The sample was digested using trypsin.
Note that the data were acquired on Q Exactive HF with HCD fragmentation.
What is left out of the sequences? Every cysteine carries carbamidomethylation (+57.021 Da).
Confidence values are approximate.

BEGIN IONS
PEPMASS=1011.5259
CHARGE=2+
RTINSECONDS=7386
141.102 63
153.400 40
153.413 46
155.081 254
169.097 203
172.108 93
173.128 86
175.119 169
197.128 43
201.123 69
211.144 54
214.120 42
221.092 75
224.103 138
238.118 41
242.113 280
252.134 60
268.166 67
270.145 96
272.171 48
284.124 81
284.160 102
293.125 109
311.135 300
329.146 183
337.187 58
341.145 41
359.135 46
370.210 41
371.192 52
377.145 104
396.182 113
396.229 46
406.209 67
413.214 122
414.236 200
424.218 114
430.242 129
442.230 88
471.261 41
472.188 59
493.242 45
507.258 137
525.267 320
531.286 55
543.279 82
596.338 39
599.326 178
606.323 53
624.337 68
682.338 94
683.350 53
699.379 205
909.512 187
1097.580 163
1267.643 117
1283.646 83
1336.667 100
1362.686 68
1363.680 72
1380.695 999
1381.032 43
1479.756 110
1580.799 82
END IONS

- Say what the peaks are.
  175.119 y1 +R | 430.242 y4 +PSA | 531.286 y5 +T | 699.379 y7 +PA | 909.512 y9 +PL | 1097.580 y11 +GM | 1283.646 y13 +GE | 1380.695 y14 +P | 1479.756 y15 +V | 1580.799 y16 +T | 155.081 b2 +PG | 242.113 b3 +S | 329.146 b4 +S | 442.230 b5 +L | 543.279 b6 +T | 413.214 y4-17 | 1362.686 y14-18 | 1363.680 y14-17 | 682.338 y14-17(2+) | 224.103 b3-18 | 311.135 b4-18 | 424.218 b5-18 | 525.267 b6-18 | 624.337 b7-18 | 214.120 a3 | 414.236 a5 | 141.102 int PA-28 | 169.097 int PA | 173.128 int SL-28 | 197.128 int VP | 201.123 int SL | 211.144 int PL | 252.134 int PAT-18 | 270.145 int PAT | 284.124 int PGE | 341.145 int PGEG | 472.188 int PGEGM

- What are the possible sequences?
  PGSSLTVPGEGMPLPATPSAR
Probability: 0.99

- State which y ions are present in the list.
  y1, y4, y5, y7, y9, y11, y13, y14, y15 and y16.